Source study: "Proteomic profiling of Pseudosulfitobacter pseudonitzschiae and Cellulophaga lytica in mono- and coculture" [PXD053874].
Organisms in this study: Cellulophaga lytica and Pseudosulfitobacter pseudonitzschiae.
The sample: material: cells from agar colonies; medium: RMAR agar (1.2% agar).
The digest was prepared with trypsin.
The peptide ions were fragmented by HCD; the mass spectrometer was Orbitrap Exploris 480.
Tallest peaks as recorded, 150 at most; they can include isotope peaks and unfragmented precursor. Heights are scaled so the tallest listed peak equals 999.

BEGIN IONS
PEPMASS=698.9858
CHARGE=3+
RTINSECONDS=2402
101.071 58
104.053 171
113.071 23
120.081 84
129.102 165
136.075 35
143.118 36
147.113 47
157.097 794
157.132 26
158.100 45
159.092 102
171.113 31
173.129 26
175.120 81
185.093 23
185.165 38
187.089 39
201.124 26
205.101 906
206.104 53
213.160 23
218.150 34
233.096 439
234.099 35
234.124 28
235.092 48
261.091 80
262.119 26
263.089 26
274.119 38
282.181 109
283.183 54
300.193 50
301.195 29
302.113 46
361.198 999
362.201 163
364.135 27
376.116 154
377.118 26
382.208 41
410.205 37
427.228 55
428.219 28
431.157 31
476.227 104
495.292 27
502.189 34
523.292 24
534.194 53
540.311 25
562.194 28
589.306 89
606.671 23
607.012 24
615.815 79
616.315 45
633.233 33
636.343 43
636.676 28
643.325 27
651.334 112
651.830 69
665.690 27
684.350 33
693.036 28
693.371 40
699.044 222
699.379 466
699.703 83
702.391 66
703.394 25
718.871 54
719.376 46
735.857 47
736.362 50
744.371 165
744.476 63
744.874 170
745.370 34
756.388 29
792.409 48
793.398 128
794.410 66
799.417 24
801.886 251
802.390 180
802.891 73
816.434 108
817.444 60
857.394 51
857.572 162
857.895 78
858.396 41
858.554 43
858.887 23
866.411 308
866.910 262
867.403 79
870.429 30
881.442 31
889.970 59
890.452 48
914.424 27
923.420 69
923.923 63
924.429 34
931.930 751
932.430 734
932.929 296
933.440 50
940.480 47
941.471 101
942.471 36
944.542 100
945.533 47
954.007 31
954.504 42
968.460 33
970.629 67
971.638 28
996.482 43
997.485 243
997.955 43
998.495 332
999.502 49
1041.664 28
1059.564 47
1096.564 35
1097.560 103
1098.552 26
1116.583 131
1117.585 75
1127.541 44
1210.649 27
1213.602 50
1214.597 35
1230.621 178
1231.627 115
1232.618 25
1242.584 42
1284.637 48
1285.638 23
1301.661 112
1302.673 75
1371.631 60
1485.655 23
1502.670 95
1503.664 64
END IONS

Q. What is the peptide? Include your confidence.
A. TMMEDWANGDKNLLDWR
Certainty: secure

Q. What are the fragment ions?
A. 104.053 = Imm-M; 159.092 = Imm-W; 175.120 = y1; 205.101 = a2; 206.104 = a2 M+1; 233.096 = b2; 234.099 = b2 M+1; 235.092 = int MM-CO; 261.091 = int ME; 263.089 = int MM; 274.119 = int DW-CO; 302.113 = int DW; 361.198 = y2; 362.201 = y2 M+1; 364.135 = b3; 376.116 = int MED; 377.118 = int MED M+1; 431.157 = int EDW; 476.227 = y3; 562.194 = int MEDW; 589.306 = y4; 615.815 = y10++; 616.315 = y10++ M+1; 651.334 = y11++; 702.391 = y5; 703.394 = y5 M+1; 735.857 = y12-NH3++; 736.362 = y12-NH3++ M+1; 744.371 = y12++; 744.874 = y12++ M+1; 745.370 = y12++ M+2; 799.417 = y6-NH3; 801.886 = y13++; 802.390 = y13++ M+1; 802.891 = y13++ M+2; 816.434 = y6; 817.444 = y6 M+1; 857.394 = y14-H2O++; 857.895 = y14-NH3++; 858.396 = y14-NH3++ M+1; 866.411 = y14++; 866.910 = y14++ M+1; 923.420 = y15-NH3++; 923.923 = y15-NH3++ M+1; 924.429 = y15-NH3++ M+2; 931.930 = y15++; 932.430 = y15++ M+1; 932.929 = y15++ M+2; 944.542 = y7; 1059.564 = y8; 1116.583 = y9; 1117.585 = y9 M+1; 1213.602 = y10-NH3; 1214.597 = y10-NH3 M+1; 1230.621 = y10; 1231.627 = y10 M+1; 1284.637 = y11-NH3; 1285.638 = y11-NH3 M+1; 1301.661 = y11; 1302.673 = y11 M+1

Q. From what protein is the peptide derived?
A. Ketol-acid reductoisomerase (NADP(+)) (ilvC, F0RAY9, Cellulophaga lytica), residues 315 to 331.